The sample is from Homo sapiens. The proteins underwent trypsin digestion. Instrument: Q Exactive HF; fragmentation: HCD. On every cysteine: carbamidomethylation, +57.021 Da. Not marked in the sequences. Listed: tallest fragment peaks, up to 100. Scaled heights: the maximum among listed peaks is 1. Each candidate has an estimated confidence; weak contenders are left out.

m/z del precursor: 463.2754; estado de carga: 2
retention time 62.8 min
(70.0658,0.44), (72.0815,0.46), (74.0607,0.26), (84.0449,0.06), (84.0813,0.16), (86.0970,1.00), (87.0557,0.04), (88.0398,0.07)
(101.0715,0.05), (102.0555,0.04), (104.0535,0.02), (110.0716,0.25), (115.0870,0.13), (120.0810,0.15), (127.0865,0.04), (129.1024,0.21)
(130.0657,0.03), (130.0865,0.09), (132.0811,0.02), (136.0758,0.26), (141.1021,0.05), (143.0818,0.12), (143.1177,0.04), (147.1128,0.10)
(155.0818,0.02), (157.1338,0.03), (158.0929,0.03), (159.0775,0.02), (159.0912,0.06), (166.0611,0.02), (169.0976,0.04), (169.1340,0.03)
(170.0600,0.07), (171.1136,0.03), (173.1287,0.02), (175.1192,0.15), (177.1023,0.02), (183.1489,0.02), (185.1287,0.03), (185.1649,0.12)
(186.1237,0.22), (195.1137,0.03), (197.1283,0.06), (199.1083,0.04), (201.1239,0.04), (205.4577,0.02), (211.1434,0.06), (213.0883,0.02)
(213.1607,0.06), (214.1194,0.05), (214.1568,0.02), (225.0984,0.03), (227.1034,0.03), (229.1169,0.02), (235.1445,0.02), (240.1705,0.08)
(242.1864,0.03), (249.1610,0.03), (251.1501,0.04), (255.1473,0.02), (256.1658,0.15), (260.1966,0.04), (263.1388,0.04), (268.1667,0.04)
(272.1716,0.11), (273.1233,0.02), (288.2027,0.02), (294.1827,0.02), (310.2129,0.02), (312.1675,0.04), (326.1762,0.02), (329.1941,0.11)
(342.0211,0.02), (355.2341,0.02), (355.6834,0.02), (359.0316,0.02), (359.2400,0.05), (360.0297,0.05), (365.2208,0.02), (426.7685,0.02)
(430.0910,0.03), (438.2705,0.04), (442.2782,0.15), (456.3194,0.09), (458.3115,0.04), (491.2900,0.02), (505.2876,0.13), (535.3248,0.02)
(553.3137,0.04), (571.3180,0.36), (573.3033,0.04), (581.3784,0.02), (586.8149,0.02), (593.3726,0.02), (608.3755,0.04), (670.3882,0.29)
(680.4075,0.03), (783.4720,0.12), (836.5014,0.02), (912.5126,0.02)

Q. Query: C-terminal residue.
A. Arginine, symbol R.

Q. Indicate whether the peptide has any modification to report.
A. No, none.

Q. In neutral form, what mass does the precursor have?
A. Multiplying (m/z − 1.00728) by 2 gives a neutral mass of 924.536 Da.

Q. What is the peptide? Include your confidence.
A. AALVEIGPR - 0.99

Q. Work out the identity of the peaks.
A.
mz,ion
86.0970,L/I immonium
72.0815,V immonium
70.0658,P immonium
571.3180,y5
670.3882,y6
442.2782,y4
175.1192,y1
256.1658,b3
115.0870,a2
143.0818,b2
783.4720,y7
185.1649,int(LV-CO)
329.1941,y3
272.1716,y2
213.1607,int(LV)
84.0449,E-H2O immonium
102.0555,E immonium
553.3137,y5-H2O
143.1177,int(IG-CO)
127.0865,int(GP-CO)
268.1667,int(IGP)
312.1675,y3-NH3
201.1239,int(VE-CO)
157.1338,int(AL-CO)
185.1287,int(AL)
171.1136,int(IG)
158.0929,y1-NH3
355.2341,b4
229.1169,int(VE)
155.0818,int(GP)
255.1473,y2-NH3
836.5014,y8-H2O

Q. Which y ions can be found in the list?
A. y1, y2, y3, y4, y5, y6 and y7.

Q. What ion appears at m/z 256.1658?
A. The ion b3 accounts for m/z 256.1658: the first 3 residues (AAL), charge 1+.

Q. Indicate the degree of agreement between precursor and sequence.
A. Error in ppm: -3.3 (calculated m/z 463.2769).

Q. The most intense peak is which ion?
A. The ion L/I immonium gives the peak at m/z 86.0970; it corresponds to the immonium ion of leucine or isoleucine.